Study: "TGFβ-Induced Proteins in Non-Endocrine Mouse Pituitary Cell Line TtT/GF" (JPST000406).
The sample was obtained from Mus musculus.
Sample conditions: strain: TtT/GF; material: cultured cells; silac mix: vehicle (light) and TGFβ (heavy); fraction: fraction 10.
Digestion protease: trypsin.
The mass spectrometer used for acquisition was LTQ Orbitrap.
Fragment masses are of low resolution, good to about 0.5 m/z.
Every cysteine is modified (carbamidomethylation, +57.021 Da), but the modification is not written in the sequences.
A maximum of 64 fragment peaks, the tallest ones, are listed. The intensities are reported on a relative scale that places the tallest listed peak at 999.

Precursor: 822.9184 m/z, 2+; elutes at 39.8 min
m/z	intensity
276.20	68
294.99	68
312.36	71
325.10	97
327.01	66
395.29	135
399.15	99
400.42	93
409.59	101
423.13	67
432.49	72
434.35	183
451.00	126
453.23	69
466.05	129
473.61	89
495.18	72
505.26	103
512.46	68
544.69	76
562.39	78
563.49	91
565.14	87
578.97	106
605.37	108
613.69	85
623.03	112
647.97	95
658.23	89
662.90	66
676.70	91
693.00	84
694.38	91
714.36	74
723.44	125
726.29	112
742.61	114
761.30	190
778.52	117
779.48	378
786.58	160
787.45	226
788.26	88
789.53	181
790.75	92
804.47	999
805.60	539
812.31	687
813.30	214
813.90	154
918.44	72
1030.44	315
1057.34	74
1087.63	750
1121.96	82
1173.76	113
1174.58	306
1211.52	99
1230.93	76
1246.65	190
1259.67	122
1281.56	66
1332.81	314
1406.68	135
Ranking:
- AGAISASGPELEGAGHSK[+6.0201] 99%
Modifications: a heavy SILAC label on K18
Formula: C62[13C]6H111N21O26
Calculated mass: 1643.8210 Da
Error: +0.7 ppm
Bond coverage: 10 of 17
Source protein: AHNAK nucleoprotein (Ahnak, E9Q616)
Residues: 228-245
Precursor neutral mass: 1643.822 Da
Order not fixed by the main ion series: A1-A3, P9-E10, L11-E12, G15-K18
Fragment ions: 400.42 b5, 434.35 y4, 453.23 b6-H2O, 505.26 y5, 562.39 y6, 694.38 b9-H2O, 714.36 y15-H2O++, 723.44 y15++, 787.45 y8-NH3 or y17++, 804.47 y8, 805.60 y8 13C, 813.90 p-H2O++, 1030.44 y10, 1087.63 y11, 1174.58 y12, 1211.52 b14, 1332.81 y14